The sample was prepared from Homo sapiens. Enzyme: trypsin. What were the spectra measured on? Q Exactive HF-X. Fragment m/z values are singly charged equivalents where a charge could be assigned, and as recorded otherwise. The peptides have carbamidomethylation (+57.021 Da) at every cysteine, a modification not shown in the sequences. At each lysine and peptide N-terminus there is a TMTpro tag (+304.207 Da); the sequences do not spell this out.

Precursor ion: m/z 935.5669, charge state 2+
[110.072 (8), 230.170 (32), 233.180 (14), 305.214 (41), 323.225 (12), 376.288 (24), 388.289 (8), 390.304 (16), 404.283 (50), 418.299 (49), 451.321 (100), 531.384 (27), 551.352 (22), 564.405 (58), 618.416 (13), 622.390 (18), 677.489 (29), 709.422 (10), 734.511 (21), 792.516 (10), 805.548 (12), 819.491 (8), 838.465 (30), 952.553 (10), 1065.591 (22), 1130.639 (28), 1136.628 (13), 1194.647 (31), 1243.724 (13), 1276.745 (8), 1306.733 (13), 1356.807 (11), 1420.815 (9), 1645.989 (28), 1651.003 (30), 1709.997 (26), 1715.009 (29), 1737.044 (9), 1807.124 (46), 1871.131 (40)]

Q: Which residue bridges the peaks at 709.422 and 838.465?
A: Subtraction gives 129.043, which matches the residue mass of glutamate (E) (129.043).

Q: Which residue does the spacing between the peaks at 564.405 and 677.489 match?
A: Difference 113.084, in line with leucine or isoleucine (L/I) (residue mass 113.084).

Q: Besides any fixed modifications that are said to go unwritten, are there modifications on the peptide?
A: Nope.

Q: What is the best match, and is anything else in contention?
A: VFASELNAGIIK [99%]

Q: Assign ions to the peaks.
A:
tag ion: 305.214
a1: 376.288
b1: 404.283
y1: 451.321
b2: 551.352
y2: 564.405
b3: 622.390
y3: 677.489
b4: 709.422
y4: 734.511
y5: 805.548
b5: 838.465
b7: 1065.591
b8: 1136.628
b10: 1306.733

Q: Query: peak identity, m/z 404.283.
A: mz=404.283; ion=b1; description=the first residue (V), charge 1+